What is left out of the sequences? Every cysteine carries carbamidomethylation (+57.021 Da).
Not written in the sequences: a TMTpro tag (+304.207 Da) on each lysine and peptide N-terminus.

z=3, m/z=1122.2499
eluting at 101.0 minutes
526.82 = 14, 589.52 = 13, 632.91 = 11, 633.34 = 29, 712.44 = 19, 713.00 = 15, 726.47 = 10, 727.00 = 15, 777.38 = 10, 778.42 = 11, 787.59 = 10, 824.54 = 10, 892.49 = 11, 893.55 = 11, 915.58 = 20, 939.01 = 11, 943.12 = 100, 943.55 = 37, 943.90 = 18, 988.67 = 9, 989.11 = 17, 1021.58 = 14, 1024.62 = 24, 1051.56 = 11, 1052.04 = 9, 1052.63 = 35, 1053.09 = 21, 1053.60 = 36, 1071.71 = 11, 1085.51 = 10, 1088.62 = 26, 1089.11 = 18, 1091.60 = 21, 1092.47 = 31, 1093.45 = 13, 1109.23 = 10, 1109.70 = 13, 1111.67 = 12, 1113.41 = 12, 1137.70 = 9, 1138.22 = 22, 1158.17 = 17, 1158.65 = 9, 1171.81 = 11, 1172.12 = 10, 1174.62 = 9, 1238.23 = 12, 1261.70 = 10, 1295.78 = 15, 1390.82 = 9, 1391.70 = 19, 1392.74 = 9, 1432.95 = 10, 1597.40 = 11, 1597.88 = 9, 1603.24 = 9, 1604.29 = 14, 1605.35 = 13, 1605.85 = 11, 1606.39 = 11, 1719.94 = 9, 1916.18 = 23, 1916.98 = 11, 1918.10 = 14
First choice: ALVQAQHPDWPVTQVEAVAQDQFQGAAR
Est. probability: 90%
Modified residues: only the fixed ones | Molecular formula: C143[13C]7H231N41[15N]2O45 | Calculated mass: 3363.7285 Da | Share of listed intensity explained: 19% | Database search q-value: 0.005 | Protein: Hyaluronidase (HYAL1, F7GHW3) | Position in protein: 168-195 | Taxon: Macaca mulatta | Observed mass: 3363.728 Da | Residues the ladder does not order: A1-A5, P8-D9, W10-V15, A17-V18, A19-Q20, Q22-R28
Matched peaks:
526.82  b7++
632.91  b9++
777.38  y7+
787.59  b5+
892.49  y8+
915.58  b6+
1024.62  a7+
1052.63  b7+ or b16++
1091.60  y10+
1137.70  b18++
1261.70  y12+
1390.82  y13+
1719.94  a13+

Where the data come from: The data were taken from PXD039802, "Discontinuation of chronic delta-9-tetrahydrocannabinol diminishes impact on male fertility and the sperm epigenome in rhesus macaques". This sample is of Macaca mulatta origin. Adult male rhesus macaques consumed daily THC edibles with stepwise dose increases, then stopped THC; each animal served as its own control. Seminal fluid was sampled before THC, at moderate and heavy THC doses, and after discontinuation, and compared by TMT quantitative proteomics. Peptides were produced with trypsin as the protease. Measured on Orbitrap Fusion. Fragment m/z values are accurate only to about 0.5.